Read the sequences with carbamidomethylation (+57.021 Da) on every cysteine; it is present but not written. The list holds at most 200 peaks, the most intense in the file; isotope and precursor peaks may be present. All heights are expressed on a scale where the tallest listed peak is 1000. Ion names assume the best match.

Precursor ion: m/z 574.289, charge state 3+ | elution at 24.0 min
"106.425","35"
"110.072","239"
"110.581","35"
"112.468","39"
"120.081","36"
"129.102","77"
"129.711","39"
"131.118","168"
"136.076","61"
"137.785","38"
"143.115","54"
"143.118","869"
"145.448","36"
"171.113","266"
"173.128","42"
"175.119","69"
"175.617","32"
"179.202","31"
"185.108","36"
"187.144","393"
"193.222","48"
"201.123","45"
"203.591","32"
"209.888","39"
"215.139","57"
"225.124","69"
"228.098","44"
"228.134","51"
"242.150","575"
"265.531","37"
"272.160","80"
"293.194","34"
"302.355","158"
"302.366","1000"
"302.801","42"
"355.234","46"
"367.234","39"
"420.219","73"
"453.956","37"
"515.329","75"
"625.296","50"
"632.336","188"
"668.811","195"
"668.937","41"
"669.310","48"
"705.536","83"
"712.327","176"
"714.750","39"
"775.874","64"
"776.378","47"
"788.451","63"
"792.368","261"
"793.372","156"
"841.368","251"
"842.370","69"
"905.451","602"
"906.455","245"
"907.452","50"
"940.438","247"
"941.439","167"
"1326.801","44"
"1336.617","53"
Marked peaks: 175.119 [y1], 420.219 [y4], 712.327 [y6], 841.368 [y7], 940.438 [y8], 625.296 [y11^2+], 1336.617 [y12], 668.811 [y12^2+], 775.874 [y14^2+], 171.113 [b2], 272.160 [b3], 367.234 [b4-18], 143.118 [a2], 110.072 [Imm-H], 136.076 [Imm-Y], 669.310 [y12^2+ M+1], 776.378 [y14^2+ M+1], 842.370 [y7 M+1], 941.439 [y8 M+1]
Assignment: GITISTAHVEYESASR (confident)
Mods: none
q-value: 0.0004
Protein's organism: Legionella pneumophila
Precursor neutral mass: 1719.845 Da
Stretches of unproven order: G1-I2, T6-H8, Y11-E12, S13-S15

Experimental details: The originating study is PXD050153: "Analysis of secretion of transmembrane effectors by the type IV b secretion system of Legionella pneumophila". Derived from Legionella pneumophila. The sample was digested using trypsin. The measurements used Q Exactive as the mass spectrometer and HCD for fragmentation.